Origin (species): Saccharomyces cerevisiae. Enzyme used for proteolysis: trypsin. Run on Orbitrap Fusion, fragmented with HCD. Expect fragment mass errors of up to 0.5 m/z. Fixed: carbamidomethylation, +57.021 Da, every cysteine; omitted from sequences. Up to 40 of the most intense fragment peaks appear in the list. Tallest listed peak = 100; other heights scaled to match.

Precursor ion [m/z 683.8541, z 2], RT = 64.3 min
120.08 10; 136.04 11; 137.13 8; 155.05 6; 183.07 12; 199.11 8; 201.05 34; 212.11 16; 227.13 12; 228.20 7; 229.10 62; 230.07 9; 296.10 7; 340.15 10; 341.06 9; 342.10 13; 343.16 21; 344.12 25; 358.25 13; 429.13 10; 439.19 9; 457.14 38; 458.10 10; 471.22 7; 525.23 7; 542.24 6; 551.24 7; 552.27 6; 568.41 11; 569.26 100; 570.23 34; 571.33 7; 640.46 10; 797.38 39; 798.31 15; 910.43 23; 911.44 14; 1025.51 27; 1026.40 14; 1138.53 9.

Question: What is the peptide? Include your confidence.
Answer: LDLDLDIPEMGK[Label:13C(6)15N(2)] (99%)

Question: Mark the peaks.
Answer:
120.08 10 ?; 136.04 11 ?; 137.13 8 ?; 155.05 6 y1; 183.07 12 ?; 199.11 8 ?; 201.05 34 a2; 212.11 16 y2; 227.13 12 ?; 228.20 7 ?; 229.10 62 b2; 230.07 9 ?; 296.10 7 ?; 340.15 10 ?; 341.06 9 ?; 342.10 13 b3; 343.16 21 y3; 344.12 25 ?; 358.25 13 ?; 429.13 10 a4; 439.19 9 b4-H2O; 457.14 38 b4; 458.10 10 b4 13C; 471.22 7 ?; 525.23 7 ?; 542.24 6 a5; 551.24 7 y5-H2O; 552.27 6 ?; 568.41 11 ?; 569.26 100 y5; 570.23 34 ?; 571.33 7 ?; 640.46 10 ?; 797.38 39 y7; 798.31 15 ?; 910.43 23 y8; 911.44 14 y8 13C; 1025.51 27 y9; 1026.40 14 y9 13C; 1138.53 9 y10.

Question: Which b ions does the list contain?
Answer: b2, b3 and b4.

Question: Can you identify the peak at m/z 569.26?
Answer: The identity of the m/z 569.26 peak is y5: the last 5 residues (PEMGK), charge 1+.

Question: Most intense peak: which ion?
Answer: The peak at m/z 569.26 is y5: the last 5 residues (PEMGK), charge 1+.

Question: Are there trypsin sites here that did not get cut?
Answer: It has none.